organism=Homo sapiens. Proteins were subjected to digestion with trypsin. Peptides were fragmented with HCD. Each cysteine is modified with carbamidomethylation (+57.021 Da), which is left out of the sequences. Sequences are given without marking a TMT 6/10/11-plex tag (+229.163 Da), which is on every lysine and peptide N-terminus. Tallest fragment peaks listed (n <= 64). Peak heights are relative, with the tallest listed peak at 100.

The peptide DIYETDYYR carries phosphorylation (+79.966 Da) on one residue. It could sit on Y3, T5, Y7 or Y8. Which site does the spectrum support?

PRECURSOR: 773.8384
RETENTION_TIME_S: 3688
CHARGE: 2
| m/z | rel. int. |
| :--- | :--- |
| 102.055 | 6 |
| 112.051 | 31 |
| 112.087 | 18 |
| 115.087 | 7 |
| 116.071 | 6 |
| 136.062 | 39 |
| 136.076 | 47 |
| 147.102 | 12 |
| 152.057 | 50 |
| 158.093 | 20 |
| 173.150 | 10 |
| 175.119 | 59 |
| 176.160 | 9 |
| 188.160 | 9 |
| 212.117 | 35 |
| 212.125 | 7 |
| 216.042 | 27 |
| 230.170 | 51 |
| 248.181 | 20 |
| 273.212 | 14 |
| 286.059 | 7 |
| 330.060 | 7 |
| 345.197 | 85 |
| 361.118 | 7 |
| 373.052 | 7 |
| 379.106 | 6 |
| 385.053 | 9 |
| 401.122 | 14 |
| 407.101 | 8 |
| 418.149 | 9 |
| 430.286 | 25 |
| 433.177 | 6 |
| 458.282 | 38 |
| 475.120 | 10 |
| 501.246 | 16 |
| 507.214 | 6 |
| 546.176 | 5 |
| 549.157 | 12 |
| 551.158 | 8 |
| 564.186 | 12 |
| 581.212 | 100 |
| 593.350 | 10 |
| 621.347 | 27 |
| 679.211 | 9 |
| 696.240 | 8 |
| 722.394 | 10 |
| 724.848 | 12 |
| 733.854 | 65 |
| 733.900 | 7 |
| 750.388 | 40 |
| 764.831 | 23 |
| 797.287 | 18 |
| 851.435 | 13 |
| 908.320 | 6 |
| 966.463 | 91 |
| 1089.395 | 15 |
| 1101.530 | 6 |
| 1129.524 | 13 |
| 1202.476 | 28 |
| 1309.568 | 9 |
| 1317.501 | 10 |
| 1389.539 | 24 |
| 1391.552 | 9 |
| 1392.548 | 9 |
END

Take y(2) at 418.149 and b(7) at 1129.524: this evidence fits Y8 and not Y7. Agreement with y(3) at 581.212, b(5) at 851.435 and b(6) at 966.463 is found for Y8 but not for T5. Checked against y(3) at 581.212, b(4) at 750.388 and b(6) at 966.463: Y8 fits, no fit for Y3. The site is Y8: DIYETDYY(ph)R.

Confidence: very high, 99%
Fragment matches:
  175.119 y(1)
  418.149 y(2)
  581.212 y(3)
  696.240 y(4)
  797.287 y(5)
  1089.395 y(7)
  1202.476 y(8)
  345.197 b(1)
  458.282 b(2)
  621.347 b(3)
  750.388 b(4)
  851.435 b(5)
  966.463 b(6)
  1129.524 b(7)
  158.093 y(1)-NH3
  401.122 y(2)-NH3
  564.186 y(3)-NH3
  679.211 y(4)-NH3
  908.320 y(6)-H2O
  430.286 a(2)
  593.350 a(3)
  722.394 a(4)
  1101.530 a(7)
  724.848 p-H3PO4 2+
  764.831 p-H2O 2+
  379.106 YY(ph)-CO internal
  407.101 YY(ph) internal
  102.055 imm. E
  112.087 imm. R-NH3
  136.076 imm. Y
  216.042 imm. Y(ph)
  230.170 cleaved tag